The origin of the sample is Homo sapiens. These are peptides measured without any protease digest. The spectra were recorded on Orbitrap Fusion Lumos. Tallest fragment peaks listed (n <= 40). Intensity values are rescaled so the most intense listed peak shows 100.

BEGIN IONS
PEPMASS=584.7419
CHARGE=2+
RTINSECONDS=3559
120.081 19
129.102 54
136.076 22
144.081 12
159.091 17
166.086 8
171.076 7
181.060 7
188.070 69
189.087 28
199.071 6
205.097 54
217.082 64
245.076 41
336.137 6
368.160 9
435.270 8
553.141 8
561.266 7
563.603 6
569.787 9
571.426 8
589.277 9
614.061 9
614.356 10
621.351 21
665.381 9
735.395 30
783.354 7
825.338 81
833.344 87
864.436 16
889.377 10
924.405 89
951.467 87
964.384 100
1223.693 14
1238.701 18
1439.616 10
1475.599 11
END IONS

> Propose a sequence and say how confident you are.
DEVSRMDMW
Confidence: very high, 99%
Other contenders: none

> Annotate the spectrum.
159.091 imm(W), 205.097 y1, 217.082 a2, 245.076 b2, 336.137 y2, 825.338 y6, 833.344 b7, 924.405 y7, 964.384 b8

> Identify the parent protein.
Rotatin (RTTN, Q86VV8), residues 954 to 962.

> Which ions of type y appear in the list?
y1, y2, y6 and y7.

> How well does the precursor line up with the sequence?
theoretical_mz=584.7417; error=+0.3 ppm.

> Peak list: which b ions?
b2, b7 and b8.